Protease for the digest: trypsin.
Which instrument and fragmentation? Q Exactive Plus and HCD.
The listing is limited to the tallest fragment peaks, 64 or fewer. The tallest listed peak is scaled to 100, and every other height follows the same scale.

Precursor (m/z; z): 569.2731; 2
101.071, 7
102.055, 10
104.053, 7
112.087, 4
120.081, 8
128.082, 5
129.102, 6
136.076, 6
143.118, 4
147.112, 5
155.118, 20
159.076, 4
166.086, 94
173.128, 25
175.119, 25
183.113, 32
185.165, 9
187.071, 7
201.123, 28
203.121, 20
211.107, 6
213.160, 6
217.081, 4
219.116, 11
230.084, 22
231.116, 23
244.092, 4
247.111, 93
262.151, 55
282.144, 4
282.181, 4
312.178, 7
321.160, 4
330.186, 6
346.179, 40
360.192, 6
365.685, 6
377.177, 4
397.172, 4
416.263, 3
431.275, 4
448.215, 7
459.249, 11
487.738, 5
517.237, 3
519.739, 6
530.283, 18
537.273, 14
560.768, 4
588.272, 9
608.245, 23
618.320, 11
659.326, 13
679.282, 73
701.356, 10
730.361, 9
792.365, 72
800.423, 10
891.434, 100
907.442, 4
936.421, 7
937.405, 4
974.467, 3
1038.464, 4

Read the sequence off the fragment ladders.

With a charge of 2+, the precursor at m/z 569.2731 amounts to 1136.532 Da as a neutral molecule.

Starting from water plus a proton (19.018), the y series reads from the C-terminus:
y1 175.119: +156.101 = R
y2 262.151: +87.032 = S
y3 377.177: +115.026 = D
y4 448.215: +71.038 = A
y5 608.245: +160.030 = C(+57.02)
y6 679.282: +71.037 = A
y7 792.365: +113.083 = L/I
y8 891.434: +99.069 = V
y9 1038.464: +147.030 = M(+15.99)
Remainder from the last y ion to MH+: 99.07 = V

b series, read from the N-terminus, beginning at a proton (1.007):
b2 247.111: +246.104 = a gap that may be M(+15.99) + V (this step gives no order)
b3 346.179: +99.068 = V

Result: VM[Oxidation]VIAC[Carbamidomethyl]ADSR, 1136.532 Da (calculated). The mass differences alone cannot distinguish L from I.

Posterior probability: 99%
Assignments: {"891.434": "y(8)", "247.111": "b(2)", "679.282": "y(6)", "792.365": "y(7)", "262.151": "y(2)", "346.179": "b(3)", "183.113": "b(2)-CH4SO", "175.119": "y(1)", "608.245": "y(5)", "537.273": "precursor-CH4SO^2", "219.116": "a(2)", "185.165": "internal VI-CO", "187.071": "internal AD", "104.053": "immonium M", "448.215": "y(4)", "360.192": "internal M[Oxidation]VI", "519.739": "y(9)^2", "213.160": "internal VI", "487.738": "y(9)-CH4SO^2", "282.181": "b(3)-CH4SO", "1038.464": "y(9)", "112.087": "immonium R-NH3", "377.177": "y(3)", "159.076": "internal AD-CO", "974.467": "y(9)-CH4SO"}